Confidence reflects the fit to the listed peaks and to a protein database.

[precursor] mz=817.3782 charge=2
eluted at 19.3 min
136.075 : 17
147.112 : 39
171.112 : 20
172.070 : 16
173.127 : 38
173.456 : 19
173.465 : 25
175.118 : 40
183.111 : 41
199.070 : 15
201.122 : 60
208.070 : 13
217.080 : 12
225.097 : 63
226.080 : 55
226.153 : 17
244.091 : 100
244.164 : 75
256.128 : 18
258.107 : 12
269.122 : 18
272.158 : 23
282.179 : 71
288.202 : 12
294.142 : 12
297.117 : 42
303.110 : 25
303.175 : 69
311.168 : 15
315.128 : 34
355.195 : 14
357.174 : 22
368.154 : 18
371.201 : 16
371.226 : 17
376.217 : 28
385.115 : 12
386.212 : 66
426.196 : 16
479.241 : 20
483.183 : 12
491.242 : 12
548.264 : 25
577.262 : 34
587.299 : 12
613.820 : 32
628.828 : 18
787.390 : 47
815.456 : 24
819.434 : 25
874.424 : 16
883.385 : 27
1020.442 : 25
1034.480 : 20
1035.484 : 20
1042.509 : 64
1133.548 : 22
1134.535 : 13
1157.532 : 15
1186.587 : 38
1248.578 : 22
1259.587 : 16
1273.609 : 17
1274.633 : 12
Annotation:
- y1, 147.11
- b2-H2O, 226.08
- y2-H2O, 226.15
- b2, 244.09
- y2, 244.16
- internal-AAD, 258.11
- b3-H2O, 297.12
- b3, 315.13
- internal-AADV, 357.17
- b4-H2O, 368.15
- b5-H2O, 483.18
- y8, 1034.48
- y8 13C, 1035.48
- y9, 1133.55
- y10, 1248.58
Likeliest peptide: ENAADVDENERFPK
Estimated probability: 99%
Alternatives: none
Molecular formula: C68H104N20O27
Error: +2.4 ppm
Share of listed intensity explained: 28%
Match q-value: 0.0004
Neutral mass: 1632.742 Da

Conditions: Recorded for this sample: organism: mouse gut microbiome with Escherichia coli spike-in; material: feces peptides spiked with E. coli peptides; treatment: 13C-labeled E. coli peptide spike-in; dose: 50 atom% 13C. Protease: trypsin. The instrument was Orbitrap Fusion, and the fragmentation method was HCD.